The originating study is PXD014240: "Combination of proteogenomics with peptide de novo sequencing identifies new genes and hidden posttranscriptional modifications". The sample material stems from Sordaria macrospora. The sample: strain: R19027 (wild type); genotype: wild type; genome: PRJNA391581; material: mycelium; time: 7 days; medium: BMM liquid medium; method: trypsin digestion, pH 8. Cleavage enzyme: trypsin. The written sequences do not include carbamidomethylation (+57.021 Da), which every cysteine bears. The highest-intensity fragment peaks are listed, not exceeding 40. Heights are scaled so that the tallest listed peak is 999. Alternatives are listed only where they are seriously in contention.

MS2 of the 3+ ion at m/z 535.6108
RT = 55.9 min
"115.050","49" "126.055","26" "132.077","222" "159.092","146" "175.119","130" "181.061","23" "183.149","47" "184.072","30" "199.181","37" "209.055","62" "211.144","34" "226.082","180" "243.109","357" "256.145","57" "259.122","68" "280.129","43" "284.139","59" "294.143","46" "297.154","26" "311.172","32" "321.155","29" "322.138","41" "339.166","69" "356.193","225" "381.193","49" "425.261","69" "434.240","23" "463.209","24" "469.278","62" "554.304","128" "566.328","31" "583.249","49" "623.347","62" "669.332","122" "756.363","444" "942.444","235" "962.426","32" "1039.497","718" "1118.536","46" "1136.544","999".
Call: NQLLPPWSDELHR
Match probability: 0.99
Elemental formula: C72H109N21O21
Calculated mass: 1603.8107 Da
Intensity explained: 83%
Bond coverage: 10 of 12
Protein match: UBA domain-containing protein (SMACR_07551, A0A8S8ZZB0)
Position in protein: 297-309
Precursor neutral mass: 1603.811 Da
Order taken from the database: N1-Q2, L11-H12
Assigned peaks: {"immonium W": 159.092, "y1": 175.119, "int LP-CO": 183.149, "int LP": 211.144, "b2-NH3": 226.082, "b2": 243.109, "int PW-CO": 256.145, "int PW": 284.139, "b3-NH3": 339.166, "b3": 356.193, "int PPW": 381.193, "y3": 425.261, "y7-NH3++": 463.209, "b4": 469.278, "y4": 554.304, "b5": 566.328, "int PPWSD": 583.249, "y5": 669.332, "y6": 756.363, "y7": 942.444, "y8": 1039.497, "y9-H2O": 1118.536, "y9": 1136.544}